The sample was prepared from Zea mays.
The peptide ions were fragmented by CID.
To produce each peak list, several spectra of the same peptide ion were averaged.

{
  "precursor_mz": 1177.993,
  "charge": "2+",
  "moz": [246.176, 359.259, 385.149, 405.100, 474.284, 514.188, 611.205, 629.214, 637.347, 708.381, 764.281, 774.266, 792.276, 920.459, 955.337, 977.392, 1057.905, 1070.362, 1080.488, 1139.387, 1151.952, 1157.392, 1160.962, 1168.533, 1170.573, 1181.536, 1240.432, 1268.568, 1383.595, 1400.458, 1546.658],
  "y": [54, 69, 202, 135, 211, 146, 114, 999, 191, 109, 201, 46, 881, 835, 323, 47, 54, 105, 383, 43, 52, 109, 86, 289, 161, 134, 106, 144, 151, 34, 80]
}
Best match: QLC(cam)EDYYDSTC(cam)PDAYDIVK
Reliability: near certain
Other candidates: none
Modifications: carbamidomethylation on C3 and carbamidomethylation on C11 | Formula: C101H147N23O38S2 | Matched intensity: 82% | Order taken from the database: Q1-C3, E4-Y6, P12-D13, V18-K19
Assignments: 246.176 [y(2)], 359.259 [y(3)], 385.149 [b(3)-NH3], 405.100 [internal C(cam)ED], 474.284 [y(4)], 514.188 [b(4)-NH3], 629.214 [b(5)-NH3], 637.347 [y(5)], 708.381 [y(6)], 792.276 [b(6)-NH3], 920.459 [y(8)], 955.337 [b(7)-NH3], 977.392 [y(16) 2+], 1070.362 [b(8)-NH3], 1080.488 [y(9)], 1157.392 [b(9)-NH3], 1181.536 [y(10)], 1268.568 [y(11)], 1383.595 [y(12)], 1546.658 [y(13)]